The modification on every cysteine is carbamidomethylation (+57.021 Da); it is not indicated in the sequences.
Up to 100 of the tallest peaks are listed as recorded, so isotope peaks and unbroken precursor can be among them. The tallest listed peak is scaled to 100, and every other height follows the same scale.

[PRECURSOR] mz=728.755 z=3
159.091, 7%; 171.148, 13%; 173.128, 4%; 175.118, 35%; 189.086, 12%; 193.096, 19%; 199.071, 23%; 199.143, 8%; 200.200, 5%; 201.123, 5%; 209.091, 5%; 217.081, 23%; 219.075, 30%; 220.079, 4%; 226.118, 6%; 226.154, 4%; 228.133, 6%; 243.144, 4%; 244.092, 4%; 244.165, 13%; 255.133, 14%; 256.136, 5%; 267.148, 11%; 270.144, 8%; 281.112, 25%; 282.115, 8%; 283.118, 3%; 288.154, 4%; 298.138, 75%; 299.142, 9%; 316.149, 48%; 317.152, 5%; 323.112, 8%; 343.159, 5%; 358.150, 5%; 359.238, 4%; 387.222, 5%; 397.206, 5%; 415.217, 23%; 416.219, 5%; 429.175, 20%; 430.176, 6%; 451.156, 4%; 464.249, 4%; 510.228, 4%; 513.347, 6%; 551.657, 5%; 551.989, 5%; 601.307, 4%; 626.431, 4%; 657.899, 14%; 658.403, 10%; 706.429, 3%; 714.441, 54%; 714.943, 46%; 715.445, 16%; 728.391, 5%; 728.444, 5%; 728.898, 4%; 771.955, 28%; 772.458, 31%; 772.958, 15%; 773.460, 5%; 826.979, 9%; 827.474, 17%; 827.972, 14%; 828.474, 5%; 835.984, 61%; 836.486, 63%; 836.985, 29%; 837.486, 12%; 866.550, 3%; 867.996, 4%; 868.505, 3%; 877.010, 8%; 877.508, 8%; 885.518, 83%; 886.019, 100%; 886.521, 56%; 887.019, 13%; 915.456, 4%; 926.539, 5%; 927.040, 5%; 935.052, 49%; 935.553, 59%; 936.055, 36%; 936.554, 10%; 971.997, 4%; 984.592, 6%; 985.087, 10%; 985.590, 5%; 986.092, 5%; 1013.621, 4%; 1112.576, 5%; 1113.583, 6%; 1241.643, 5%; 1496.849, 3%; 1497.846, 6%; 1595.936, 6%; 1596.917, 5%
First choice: DTVVVQDLGNIFTRLPLKR - 0.99
Modifications: none
Protein match: Lysosomal protective protein (CTSA, P10619)
Location: 294-312
Measured neutral mass: 2183.243 Da
Stretches of unproven order: D1-T2, G9-R14, P16-K18
Annotated peaks:
886.019,y15²⁺ 13C
885.518,y15²⁺
298.138,b3-H2O
836.486,y14²⁺ 13C
835.984,y14²⁺
935.553,y16²⁺ 13C
886.521,y15²⁺ 13C2
714.441,y12²⁺
935.052,y16²⁺
316.149,b3
714.943,y12²⁺ 13C
936.055,y16²⁺ 13C2
175.118,y1
772.458,y13²⁺ 13C
836.985,y14²⁺ 13C2
771.955,y13²⁺
199.071,b2-H2O
217.081,b2
415.217,b4
827.474,y14-NH3²⁺
715.445,y12²⁺ 13C2
772.958,y13²⁺ 13C2
657.899,y11²⁺
827.972,y14-NH3²⁺ 13C
887.019,y15²⁺ 13C3
171.148,int(VV-CO)
189.086,a2
837.486,y14²⁺ 13C3
658.403,y11²⁺ 13C
985.087,y17²⁺ 13C
936.554,y16²⁺ 13C3
299.142,b3-H2O 13C
826.979,y14-H2O²⁺
877.508,y15-NH3²⁺ 13C
199.143,int(VV)
877.010,y15-NH3²⁺
984.592,y17²⁺
513.347,y4
228.133,int(VQ)
985.590,y17²⁺ 13C2
773.460,y13²⁺ 13C3
343.159,int(VQD)
416.219,b4 13C
986.092,y17²⁺ 13C3
201.123,int(TV)
828.474,y14-NH3²⁺ 13C2
927.040,y16-NH3²⁺ 13C
387.222,a4
317.152,b3 13C
926.539,y16-NH3²⁺
397.206,b4-H2O
1013.621,y8-NH3
244.092,int(QD)
626.431,y5
173.128,int(TV-CO)
288.154,a3
866.550,y7-NH3

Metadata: Sample: Homo sapiens. Recorded for this sample: strain: MDA-MB-231; material: conditioned medium (secretome); method: SILAC, Q Exactive. Peptides were produced with trypsin as the protease. The method of fragmentation was HCD.